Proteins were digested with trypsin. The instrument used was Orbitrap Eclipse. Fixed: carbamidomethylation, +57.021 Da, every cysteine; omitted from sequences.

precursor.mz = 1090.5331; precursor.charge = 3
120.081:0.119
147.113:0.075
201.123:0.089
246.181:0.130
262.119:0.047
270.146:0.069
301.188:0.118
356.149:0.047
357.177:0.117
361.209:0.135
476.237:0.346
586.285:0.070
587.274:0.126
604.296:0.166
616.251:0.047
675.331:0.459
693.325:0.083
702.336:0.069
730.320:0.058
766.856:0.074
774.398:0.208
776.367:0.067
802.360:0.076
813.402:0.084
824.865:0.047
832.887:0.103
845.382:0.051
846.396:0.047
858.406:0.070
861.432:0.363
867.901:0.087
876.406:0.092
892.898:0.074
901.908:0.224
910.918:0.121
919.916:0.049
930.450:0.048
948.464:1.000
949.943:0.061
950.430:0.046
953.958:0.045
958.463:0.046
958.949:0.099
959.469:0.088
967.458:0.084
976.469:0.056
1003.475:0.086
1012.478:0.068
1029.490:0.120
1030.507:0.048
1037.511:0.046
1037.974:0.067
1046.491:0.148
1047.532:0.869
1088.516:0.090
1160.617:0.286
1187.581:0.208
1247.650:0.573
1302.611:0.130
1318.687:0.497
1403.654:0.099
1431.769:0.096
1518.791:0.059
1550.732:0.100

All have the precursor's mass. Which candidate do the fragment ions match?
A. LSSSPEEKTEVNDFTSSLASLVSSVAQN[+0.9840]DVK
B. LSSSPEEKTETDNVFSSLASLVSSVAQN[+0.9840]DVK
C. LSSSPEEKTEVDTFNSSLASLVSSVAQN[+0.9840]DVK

Choose C, LSSSPEEKTEVDTFNSSLASLVSSVAQN[+0.9840]DVK.

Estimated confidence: 0.99
Fragment assignments:
| m/z | ion |
|---|---|
| 948.464 | y9 |
| 1047.532 | y10 |
| 1247.650 | y12 |
| 1318.687 | y13 |
| 675.331 | y6 |
| 861.432 | y8 |
| 476.237 | y4 |
| 1160.617 | y11 |
| 774.398 | y7 |
| 1187.581 | b11 |
| 604.296 | y5 |
| 1046.491 | b20-H2O++ |
| 361.209 | y3 |
| 1302.611 | b12 |
| 246.181 | y2 |
| 587.274 | y5-NH3 |
| 910.918 | b17-H2O++ |
| 120.081 | imm. F |
| 357.177 | b4-H2O |
| 832.887 | b15++ |
| 1550.732 | b14 |
| 1403.654 | b13 |
| 1431.769 | y14 |
| 876.406 | b16++ |
| 1088.516 | b10 |
| 201.123 | b2 |
| 959.469 | b9 |
| 867.901 | b16-NH3++ |
| 1003.475 | b19-NH3++ |
| 967.458 | b18-H2O++ |
| 693.325 | b13-H2O++ |
| 147.113 | y1 |
| 766.856 | b14-H2O++ |
| 586.285 | y5-H2O |
| 702.336 | b13++ |
| 270.146 | b3-H2O |
| 1518.791 | y15 |
| 730.320 | b7 |
| 976.469 | b18++ |
| 919.916 | b17++ |
| 1030.507 | y10-NH3 |
| 930.450 | y9-H2O |
| 262.119 | FN internal |